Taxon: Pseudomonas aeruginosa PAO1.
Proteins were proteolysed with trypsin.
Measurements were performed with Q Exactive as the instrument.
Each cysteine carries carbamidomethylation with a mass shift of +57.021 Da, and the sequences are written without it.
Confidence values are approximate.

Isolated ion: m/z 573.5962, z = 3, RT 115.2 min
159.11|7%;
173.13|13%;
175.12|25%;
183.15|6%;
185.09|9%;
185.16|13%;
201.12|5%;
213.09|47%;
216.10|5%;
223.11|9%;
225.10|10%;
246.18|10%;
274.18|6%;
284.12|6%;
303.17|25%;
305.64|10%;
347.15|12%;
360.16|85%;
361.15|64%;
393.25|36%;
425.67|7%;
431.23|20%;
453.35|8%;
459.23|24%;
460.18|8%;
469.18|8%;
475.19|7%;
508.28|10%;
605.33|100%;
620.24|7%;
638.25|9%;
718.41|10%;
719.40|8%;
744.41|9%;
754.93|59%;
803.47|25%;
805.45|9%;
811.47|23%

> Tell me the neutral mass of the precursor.
1717.767 Da, where the mass equals 3 times (m/z − 1.00728).

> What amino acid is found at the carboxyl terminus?
Lysine, K.

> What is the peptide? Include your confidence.
YSHSYM(ox)ESLPDFVK
Probability correct: 0.99

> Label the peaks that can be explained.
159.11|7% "unassigned";
173.13|13% "unassigned";
175.12|25% "unassigned";
183.15|6% "unassigned";
185.09|9% "unassigned";
185.16|13% "unassigned";
201.12|5% "unassigned";
213.09|47% "unassigned";
216.10|5% "unassigned";
223.11|9% "a2";
225.10|10% "unassigned";
246.18|10% "y2";
274.18|6% "unassigned";
284.12|6% "unassigned";
303.17|25% "y5++";
305.64|10% "unassigned";
347.15|12% "unassigned";
360.16|85% "PDF internal";
361.15|64% "unassigned";
393.25|36% "y3";
425.67|7% "unassigned";
431.23|20% "unassigned";
453.35|8% "unassigned";
459.23|24% "PDFV internal";
460.18|8% "unassigned";
469.18|8% "unassigned";
475.19|7% "b4";
508.28|10% "y4";
605.33|100% "y5";
620.24|7% "b5-H2O";
638.25|9% "b5";
718.41|10% "y6";
719.40|8% "unassigned";
744.41|9% "unassigned";
754.93|59% "unassigned";
803.47|25% "unassigned";
805.45|9% "y7";
811.47|23% "unassigned"

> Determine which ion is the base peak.
Peak m/z 605.33 -> y5: the last 5 residues (PDFVK), charge 1+.